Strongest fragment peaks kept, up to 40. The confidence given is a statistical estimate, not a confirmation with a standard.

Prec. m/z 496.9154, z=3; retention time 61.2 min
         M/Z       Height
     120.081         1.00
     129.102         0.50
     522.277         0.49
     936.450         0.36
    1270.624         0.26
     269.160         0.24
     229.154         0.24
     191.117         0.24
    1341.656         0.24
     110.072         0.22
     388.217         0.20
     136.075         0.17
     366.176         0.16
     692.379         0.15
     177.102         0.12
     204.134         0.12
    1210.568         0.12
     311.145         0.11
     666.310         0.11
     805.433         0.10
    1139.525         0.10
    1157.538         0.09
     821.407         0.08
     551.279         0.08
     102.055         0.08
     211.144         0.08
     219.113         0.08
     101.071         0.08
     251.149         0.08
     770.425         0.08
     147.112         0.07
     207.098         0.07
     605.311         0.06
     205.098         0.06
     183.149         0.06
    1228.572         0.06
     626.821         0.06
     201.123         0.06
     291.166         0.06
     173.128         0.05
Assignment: FAGDKDHLTKEDL (90%)
Mods: none; Precursor error: -0.8 ppm; Share of listed intensity explained: 36%; Backbone bonds with an ion: 3 of 12; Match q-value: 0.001; Protein match: Protein S100-A10 (S100a10, P08207); Residues: 19-31; Stretches of unproven order: G3-L8, T9-L13
Ion assignments: 605.311 y5 | 1270.624 y11 | 1341.656 y12 +A | 219.113 b2 +FA | 626.821 y11-H2O^2 | 191.117 a2 | 366.176 internal DHL | 102.055 E immonium | 110.072 H immonium | 120.081 F immonium

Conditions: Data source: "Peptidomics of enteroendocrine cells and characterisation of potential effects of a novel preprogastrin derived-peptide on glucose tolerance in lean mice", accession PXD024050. The sample is from Mus musculus. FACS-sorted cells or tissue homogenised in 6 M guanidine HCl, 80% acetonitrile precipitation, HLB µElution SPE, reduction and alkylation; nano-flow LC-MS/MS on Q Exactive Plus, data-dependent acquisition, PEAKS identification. The peptides under study were measured in the absence of a protease digestion step.